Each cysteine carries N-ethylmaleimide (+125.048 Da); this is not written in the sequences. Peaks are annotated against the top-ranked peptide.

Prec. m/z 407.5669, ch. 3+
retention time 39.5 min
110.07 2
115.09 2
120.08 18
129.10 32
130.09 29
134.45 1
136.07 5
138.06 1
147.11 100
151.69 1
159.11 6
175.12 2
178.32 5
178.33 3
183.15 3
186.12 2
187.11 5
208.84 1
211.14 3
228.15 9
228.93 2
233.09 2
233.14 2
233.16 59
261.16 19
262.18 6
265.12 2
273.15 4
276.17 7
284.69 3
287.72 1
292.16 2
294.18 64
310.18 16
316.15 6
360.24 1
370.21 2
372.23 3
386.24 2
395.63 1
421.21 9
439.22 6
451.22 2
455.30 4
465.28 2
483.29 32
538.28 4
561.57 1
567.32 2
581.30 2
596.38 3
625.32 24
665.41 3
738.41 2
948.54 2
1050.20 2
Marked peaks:
y1 +K: 147.11
y2 +Y: 310.18
y3 +E: 439.22
y4 +V: 538.28
y5 +S: 625.32
y6 +I: 738.41
y8 +PI: 948.54
b3 +SGK: 273.15
b4 +P: 370.21
b5 +I: 483.29
b6 +I: 596.38
y1-H2O: 129.10
y1-NH3: 130.09
y2-H2O: 292.16
y3-H2O: 421.21
b5-H2O: 465.28
a5: 455.30
internal SV-CO: 159.11
internal PI-CO: 183.15
internal GK: 186.12
internal SV: 187.11
internal PI: 211.14
internal SVE: 316.15
Y immonium: 136.07
Possible identities: {"SGKPIISVEYK": "99%"}
Chemical formula: C56H93N13O17
Theoretical neutral mass: 1219.6812 Da
Precursor error: -1.9 ppm
Explained intensity: 57%
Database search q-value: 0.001
Neutral mass: 1219.679 Da
Stretches of unproven order: S1-K3

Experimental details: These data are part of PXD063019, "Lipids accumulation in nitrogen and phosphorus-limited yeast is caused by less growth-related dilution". Organisms in this study: Yarrowia lipolytica and Rhodotorula toruloides. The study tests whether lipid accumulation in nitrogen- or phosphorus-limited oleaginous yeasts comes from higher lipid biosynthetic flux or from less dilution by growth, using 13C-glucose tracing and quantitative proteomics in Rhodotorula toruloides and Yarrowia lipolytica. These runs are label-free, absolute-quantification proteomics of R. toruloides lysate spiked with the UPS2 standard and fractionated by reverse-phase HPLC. Experimental condition: strain: IFO0880; material: cells; method: label-free data-dependent acquisition, Orbitrap Fusion Lumos. Protein cleavage by trypsin. Fragmentation mode: HCD.